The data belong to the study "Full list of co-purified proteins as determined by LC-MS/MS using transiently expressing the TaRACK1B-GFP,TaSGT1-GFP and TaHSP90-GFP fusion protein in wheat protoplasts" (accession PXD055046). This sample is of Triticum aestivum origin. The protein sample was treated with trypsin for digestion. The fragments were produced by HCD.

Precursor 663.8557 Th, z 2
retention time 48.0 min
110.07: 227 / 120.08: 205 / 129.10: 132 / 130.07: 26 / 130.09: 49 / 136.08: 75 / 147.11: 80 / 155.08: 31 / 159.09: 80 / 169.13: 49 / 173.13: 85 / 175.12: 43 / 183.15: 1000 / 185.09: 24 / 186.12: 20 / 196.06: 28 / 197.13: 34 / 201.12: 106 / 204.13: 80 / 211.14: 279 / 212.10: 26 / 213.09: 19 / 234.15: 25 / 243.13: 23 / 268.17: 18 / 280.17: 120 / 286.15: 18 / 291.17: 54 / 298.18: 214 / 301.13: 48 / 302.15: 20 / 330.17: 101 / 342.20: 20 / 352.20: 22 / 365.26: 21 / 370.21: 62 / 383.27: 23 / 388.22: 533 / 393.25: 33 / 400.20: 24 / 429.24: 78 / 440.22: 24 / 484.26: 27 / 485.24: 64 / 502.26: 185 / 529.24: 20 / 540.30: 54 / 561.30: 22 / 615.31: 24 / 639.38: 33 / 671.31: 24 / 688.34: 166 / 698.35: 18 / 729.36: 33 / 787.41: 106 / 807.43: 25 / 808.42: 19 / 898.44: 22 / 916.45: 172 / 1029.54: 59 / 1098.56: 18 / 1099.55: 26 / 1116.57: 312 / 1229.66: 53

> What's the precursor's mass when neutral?
1325.697 Da, obtained as 2 × (m/z − 1.00728).

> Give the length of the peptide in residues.
Residue count: 12.

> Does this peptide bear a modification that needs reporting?
No, none to report.

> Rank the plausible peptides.
PISIEVWNPSGK
ID confidence: 99%
Alternative assignments: none found

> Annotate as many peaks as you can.
* 129.10 = y1-H2O
* 130.09 = y1-NH3
* 147.11 = y1
* 159.09 = W immonium
* 173.13 = int IS-CO
* 183.15 = a2
* 185.09 = int PS
* 186.12 = y2-H2O
* 201.12 = int IS
* 204.13 = y2
* 211.14 = b2
* 212.10 = int NP
* 243.13 = int IE
* 280.17 = b3-H2O
* 286.15 = int VW
* 291.17 = y3
* 298.18 = b3
* 301.13 = int WN
* 330.17 = int SIE
* 342.20 = int IEV
* 370.21 = y4-H2O
* 388.22 = y4
* 393.25 = b4-H2O
* 400.20 = int VWN
* 429.24 = int SIEV
* 484.26 = y5-H2O
* 485.24 = y5-NH3
* 502.26 = y5
* 529.24 = int EVWN
* 540.30 = b5
* 639.38 = b6
* 688.34 = y6
* 787.41 = y7
* 898.44 = y8-H2O
* 916.45 = y8
* 1029.54 = y9
* 1098.56 = y10-H2O
* 1099.55 = y10-NH3
* 1116.57 = y10
* 1229.66 = y11

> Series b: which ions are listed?
b2, b3, b5 and b6.

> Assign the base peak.
m/z 183.15 = a2; the first 2 residues (PI), charge 1+, minus CO.

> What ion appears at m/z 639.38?
m/z 639.38: b6, the first 6 residues (PISIEV), charge 1+.